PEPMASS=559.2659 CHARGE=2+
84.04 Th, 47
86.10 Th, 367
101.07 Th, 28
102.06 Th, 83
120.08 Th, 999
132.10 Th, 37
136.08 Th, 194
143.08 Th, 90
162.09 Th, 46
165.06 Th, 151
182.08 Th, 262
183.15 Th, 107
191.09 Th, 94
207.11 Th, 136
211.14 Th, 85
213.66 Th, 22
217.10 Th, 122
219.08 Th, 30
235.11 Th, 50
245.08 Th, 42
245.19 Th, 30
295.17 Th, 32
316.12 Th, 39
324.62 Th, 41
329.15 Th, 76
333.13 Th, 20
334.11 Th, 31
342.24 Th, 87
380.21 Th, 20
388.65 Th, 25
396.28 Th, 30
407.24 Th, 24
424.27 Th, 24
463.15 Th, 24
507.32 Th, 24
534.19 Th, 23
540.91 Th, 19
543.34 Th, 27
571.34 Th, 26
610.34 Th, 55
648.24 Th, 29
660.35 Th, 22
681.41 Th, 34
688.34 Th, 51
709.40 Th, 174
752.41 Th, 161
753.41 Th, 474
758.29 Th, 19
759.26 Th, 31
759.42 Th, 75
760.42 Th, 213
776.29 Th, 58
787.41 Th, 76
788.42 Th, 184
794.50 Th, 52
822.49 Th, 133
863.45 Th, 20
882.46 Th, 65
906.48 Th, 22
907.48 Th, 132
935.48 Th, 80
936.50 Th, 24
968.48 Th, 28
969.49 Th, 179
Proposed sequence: SMDEANQPLL
Probability correct: 90%
Other candidates: -
Explained intensity: 17%
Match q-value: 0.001
Source protein: 5,6-dihydroxyindole-2-carboxylic acid oxidase (TYRP1, P17643)
Organism: Homo sapiens
Measured neutral mass: 1116.517 Da
Fragment assignments: 84.04: Imm-E-H2O; 86.10: Imm-L/I; 101.07: Imm-Q; 102.06: Imm-E; 132.10: y1; 191.09: a2; 219.08: b2; 245.19: y2; 334.11: b3; 342.24: y3; 463.15: b4; 534.19: b5; 648.24: b6; 758.29: b7-H2O; 759.26: b7-NH3; 776.29: b7
Another precursor seems to contribute: FSEPRAVFY, charge 2, m/z 558.28; its peaks: 182.08: y1; 235.11: b2; 329.15: y2; 688.34: b6; 752.41: y6; 787.41: b7; 968.48: y8

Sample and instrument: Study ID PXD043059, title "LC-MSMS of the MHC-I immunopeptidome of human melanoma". Sample source (organism): Homo sapiens. Sample details: extract: MHC class I immunoprecipitated peptides. No enzymatic digestion preceded the measurement of these peptides. The instrument used was orbitrap.